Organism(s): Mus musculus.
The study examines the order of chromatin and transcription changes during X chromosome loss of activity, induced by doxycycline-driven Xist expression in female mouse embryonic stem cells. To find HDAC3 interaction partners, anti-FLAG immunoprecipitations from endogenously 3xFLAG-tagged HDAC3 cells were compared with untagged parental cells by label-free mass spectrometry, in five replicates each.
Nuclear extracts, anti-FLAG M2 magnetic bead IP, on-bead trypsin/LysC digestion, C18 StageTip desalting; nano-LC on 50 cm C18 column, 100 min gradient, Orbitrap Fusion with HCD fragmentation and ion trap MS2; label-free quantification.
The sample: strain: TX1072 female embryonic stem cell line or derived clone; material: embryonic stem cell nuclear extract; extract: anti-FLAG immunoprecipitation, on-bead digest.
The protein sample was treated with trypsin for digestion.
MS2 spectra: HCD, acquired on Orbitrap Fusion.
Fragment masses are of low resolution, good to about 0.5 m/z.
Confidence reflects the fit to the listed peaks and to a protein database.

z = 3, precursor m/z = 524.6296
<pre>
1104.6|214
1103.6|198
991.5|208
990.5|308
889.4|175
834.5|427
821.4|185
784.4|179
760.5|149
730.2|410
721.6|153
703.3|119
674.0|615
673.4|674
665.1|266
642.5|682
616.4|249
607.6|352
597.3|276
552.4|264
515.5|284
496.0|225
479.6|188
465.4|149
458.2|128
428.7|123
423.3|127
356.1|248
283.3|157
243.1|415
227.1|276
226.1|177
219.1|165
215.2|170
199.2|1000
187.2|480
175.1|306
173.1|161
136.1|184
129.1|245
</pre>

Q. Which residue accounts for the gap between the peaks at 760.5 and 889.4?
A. Measured gap 128.9 versus residue mass 129.0: a match to glutamate (E).

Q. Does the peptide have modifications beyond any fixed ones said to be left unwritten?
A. No, there is none to report.

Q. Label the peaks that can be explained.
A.
y1	175.1
y6	760.5
y7	889.4
y8	990.5
y8 2+	496.0
y9	1103.6
y9 2+	552.4
y10 2+	616.4
y11 2+	673.4
y12 2+	730.2
b2	227.1
a2	199.2
y8 isotope	991.5

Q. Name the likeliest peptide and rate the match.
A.
1. LINQLTEEKNTLR: near certain, 99%

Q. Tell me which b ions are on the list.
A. b2.

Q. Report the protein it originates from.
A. A-kinase anchor protein 9 (Akap9, Q70FJ1), residues 3488 to 3500.